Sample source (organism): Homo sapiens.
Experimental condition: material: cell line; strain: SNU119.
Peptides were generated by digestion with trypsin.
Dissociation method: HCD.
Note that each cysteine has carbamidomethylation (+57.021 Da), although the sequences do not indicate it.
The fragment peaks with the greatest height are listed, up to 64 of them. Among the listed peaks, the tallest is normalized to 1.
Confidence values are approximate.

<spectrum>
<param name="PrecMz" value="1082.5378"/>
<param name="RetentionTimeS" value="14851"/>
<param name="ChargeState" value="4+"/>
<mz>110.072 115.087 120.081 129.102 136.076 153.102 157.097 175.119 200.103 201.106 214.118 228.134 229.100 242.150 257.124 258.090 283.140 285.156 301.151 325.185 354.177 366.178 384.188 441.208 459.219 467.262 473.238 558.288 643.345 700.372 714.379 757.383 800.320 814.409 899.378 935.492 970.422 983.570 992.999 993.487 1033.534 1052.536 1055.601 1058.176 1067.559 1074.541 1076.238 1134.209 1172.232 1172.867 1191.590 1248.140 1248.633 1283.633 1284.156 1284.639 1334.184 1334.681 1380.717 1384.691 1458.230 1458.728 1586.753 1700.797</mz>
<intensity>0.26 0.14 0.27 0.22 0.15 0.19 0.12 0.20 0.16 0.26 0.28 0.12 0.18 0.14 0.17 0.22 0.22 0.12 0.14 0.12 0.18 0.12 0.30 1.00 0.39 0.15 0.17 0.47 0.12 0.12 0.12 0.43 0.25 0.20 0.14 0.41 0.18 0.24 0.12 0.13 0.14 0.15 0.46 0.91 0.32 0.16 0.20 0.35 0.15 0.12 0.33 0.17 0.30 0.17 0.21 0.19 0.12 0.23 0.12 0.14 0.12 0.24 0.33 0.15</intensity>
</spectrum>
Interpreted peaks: 110.072 imm. H, 120.081 imm. F, 129.102 int(GV-CO), 136.076 imm. Y, 157.097 int(GV), 175.119 y1, 200.103 int(QA), 201.106 int(PM-CO), 214.118 b2, 228.134 int(VQ), 229.100 int(PM), 242.150 int(IQ), 257.124 int(QAG), 258.090 int(PC), 283.140 b3-H2O, 285.156 int(GVQ), 301.151 b3, 384.188 b4-H2O, 441.208 b5-H2O, 459.219 b5, 558.288 b6, 757.383 b8, 814.409 b9, 935.492 y16++, 983.570 y9, 992.999 y17++, 1058.176 y27+++, 1074.541 y18++, 1134.209 y29+++, 1191.590 y20++, 1248.140 y21++, 1248.633 y21++ 13C, 1283.633 y22++, 1334.184 y23++, 1334.681 y23++ 13C, 1384.691 y24++, 1458.230 y25++, 1458.728 y25++ 13C, 1586.753 y27++, 1700.797 y29++
Matches:
1. (carb)-AVSTGVQAGIPMPCFTTALSFYDGYRHEMLPASLIQAQR (99%)
PTMs: carbamylation on the N-terminus | Elemental formula: C191H296N52O57S3 | Error: +4.5 ppm | Source protein: 6-phosphogluconate dehydrogenase, decarboxylating (PGD, P52209) | Organism: Homo sapiens | Precursor neutral mass: 4326.122 Da